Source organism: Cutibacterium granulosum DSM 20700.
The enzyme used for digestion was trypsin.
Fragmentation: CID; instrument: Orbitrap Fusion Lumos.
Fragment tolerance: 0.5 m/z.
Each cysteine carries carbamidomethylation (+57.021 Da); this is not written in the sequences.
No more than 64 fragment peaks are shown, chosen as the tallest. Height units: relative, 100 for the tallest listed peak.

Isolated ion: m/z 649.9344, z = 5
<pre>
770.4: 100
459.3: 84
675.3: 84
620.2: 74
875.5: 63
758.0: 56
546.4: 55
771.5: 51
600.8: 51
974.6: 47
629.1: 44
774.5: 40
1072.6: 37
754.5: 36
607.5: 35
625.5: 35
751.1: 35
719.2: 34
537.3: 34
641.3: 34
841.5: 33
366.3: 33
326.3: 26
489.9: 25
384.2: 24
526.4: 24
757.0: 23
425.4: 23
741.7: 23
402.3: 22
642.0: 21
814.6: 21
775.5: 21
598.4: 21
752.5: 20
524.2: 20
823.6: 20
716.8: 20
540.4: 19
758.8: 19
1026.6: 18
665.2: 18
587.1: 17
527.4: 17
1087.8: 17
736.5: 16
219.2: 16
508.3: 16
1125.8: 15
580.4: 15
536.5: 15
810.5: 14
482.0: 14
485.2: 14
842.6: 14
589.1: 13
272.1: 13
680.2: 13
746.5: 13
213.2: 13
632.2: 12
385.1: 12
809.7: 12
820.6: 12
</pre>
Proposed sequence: FVHTLGDAHLYLNHLDQVHEQLQHQPR
ID confidence: almost certain, 99%
Could also be: nothing close
Molecular formula: C145H217N45O41; Error: +2.4 ppm; Explained intensity: 36%; Backbone bonds with an ion: 13 of 26; Protein: Thymidylate synthase (thyA, U1GCM2); Location: 205-231
Peak identities:
m/z 219.2: a_2
m/z 272.1: y_2
m/z 384.2: b_3
m/z 485.2: b_4
m/z 489.9: b_9 2+
m/z 537.3: y_4
m/z 540.4: b_14 3+
m/z 546.4: b_10 2+
m/z 580.4: b_5-H2O
m/z 587.1: y_9 2+
m/z 598.4: b_5
m/z 719.2: y_17 3+
m/z 741.7: b_13 2+
m/z 752.5: b_7-H2O
m/z 757.0: y_18 3+
m/z 758.0: y_12 2+
m/z 770.4: b_7
m/z 771.5: b_7 13C
m/z 814.6: y_13 2+
m/z 823.6: b_21 3+ or b_8-H2O
m/z 841.5: b_8
m/z 842.6: b_8 13C
m/z 1125.8: y_18-H2O 2+